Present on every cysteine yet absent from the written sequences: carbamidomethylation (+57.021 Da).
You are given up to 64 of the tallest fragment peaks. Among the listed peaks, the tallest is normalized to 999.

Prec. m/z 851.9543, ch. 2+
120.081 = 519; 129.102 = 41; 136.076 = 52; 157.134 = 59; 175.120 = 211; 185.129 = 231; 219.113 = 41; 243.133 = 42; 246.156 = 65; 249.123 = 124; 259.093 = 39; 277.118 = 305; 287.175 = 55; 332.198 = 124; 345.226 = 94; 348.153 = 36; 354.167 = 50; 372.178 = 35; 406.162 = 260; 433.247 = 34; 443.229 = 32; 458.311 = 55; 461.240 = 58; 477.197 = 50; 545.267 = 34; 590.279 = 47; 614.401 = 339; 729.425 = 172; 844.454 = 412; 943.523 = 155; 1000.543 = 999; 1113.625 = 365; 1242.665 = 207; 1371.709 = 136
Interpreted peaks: 175.120 [y1 +R] | 246.156 [y2 +A] | 345.226 [y3 +V] | 458.311 [y4 +I] | 614.401 [y6 +GV] | 729.425 [y7 +D] | 844.454 [y8 +D] | 943.523 [y9 +V] | 1000.543 [y10 +G] | 1113.625 [y11 +L] | 1242.665 [y12 +E] | 1371.709 [y13 +E] | 185.129 [b2 +LA] | 332.198 [b3 +F] | 461.240 [b4 +E] | 590.279 [b5 +E] | 443.229 [b4-H2O] | 157.134 [a2] | 433.247 [a4] | 219.113 [internal-AF] | 243.133 [internal-EL] | 249.123 [internal-FE-CO] | 259.093 [internal-EE] | 277.118 [internal-FE] | 348.153 [internal-AFE] | 354.167 [internal-EEL-H2O] | 372.178 [internal-EEL] | 406.162 [internal-FEE] | 477.197 [internal-AFEE] | 120.081 [immonium F]
Matches: {"LAFEELGVDDGVIVAR": "99%"}
Formula: C76H123N19O25 | Calculated mass: 1701.8938 Da | Backbone bonds with an ion: 13 of 15 | Neutral mass: 1701.894 Da | Order not shown by the fragments: L1-A2, G11-V12

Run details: Taxon: Paracoccus denitrificans PD1222. Experimental condition: strain: PD1222; material: cells; time: mid-exponential phase; extract: SDS lysate, tryptic peptides (SP3). Proteins were digested with trypsin. The data come from Q Exactive.